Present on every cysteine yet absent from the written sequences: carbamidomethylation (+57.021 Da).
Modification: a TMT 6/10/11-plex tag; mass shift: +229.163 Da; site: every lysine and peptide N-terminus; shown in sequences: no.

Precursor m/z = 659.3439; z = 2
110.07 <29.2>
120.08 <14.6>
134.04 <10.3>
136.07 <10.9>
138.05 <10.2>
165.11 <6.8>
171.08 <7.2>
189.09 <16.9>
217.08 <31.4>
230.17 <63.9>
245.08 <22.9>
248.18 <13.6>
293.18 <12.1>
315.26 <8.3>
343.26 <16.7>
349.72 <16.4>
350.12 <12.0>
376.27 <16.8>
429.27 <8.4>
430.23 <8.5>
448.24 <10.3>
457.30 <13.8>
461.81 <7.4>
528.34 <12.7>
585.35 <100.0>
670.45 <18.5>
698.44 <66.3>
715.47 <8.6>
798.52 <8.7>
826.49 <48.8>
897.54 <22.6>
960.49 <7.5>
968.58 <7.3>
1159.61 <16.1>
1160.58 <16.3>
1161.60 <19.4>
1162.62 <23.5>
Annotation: 134.04 -> y1+; 189.09 -> int SE-CO; 217.08 -> int SE; 230.17 -> cleaved tag; 245.08 -> y2-H2O+; 315.26 -> a1+; 343.26 -> b1+; 350.12 -> y3+; 457.30 -> b2+; 528.34 -> b3+; 585.35 -> b4+; 670.45 -> a5+; 698.44 -> b5+; 826.49 -> b6+; 897.54 -> b7+; 968.58 -> b8+
Candidates, best first:
- LNAGLQAASED 0.99
Elemental formula: C52[13C]4H93N14[15N]O21
Calculated monoisotopic mass: 1316.6775 Da
Precursor mass error: -3.2 ppm
Backbone bonds with an ion: 9 of 10
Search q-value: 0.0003
Protein's organism: Homo sapiens
Neutral mass: 1316.673 Da
Specificity: one end was not made by the enzyme

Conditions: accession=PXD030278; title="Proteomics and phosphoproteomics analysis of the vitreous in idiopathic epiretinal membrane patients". Source organism: Homo sapiens. Conditions of this sample: material: vitreous humor. Proteins were subjected to digestion with trypsin. MS2 spectra: HCD, acquired on Orbitrap Exploris 480.